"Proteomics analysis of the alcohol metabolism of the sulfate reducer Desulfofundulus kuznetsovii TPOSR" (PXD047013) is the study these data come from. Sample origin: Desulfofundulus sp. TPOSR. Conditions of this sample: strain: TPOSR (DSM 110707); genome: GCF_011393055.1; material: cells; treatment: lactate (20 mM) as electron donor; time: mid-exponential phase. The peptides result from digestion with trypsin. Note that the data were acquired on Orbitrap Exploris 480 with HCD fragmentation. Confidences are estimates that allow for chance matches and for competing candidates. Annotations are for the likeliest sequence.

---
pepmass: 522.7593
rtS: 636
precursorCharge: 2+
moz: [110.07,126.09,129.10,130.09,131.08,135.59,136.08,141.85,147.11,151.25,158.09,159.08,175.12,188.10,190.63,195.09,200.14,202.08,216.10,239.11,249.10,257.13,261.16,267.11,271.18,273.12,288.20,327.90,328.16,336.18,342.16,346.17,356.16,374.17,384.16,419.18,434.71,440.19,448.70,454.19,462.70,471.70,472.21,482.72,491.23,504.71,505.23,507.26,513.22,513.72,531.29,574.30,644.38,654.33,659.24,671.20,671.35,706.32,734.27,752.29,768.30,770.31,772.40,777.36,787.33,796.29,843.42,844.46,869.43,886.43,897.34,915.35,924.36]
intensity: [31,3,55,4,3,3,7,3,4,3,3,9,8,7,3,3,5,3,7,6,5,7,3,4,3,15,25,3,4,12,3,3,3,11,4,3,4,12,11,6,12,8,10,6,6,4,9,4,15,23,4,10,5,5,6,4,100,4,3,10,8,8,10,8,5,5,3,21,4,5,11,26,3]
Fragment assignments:
a2	131.08
y1-NH3	158.09
b2	159.08
y1	175.12
y2-NH3	271.18
b3	273.12
y2	288.20
y6 2+	336.18
a4	346.17
b4-H2O	356.16
b4	374.17
int. PGND	384.16
y5	574.30
y6-NH3	654.33
y6	671.35
y7	772.40
Shortlist:
  TGNTPGNDLR (confidence 99%)
Mods: none; Explained intensity: 33%; Bonds covered: 6 of 9; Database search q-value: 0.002; Cleavage: one end was not made by the enzyme; Order not shown by the fragments: T1-G2, G6-D8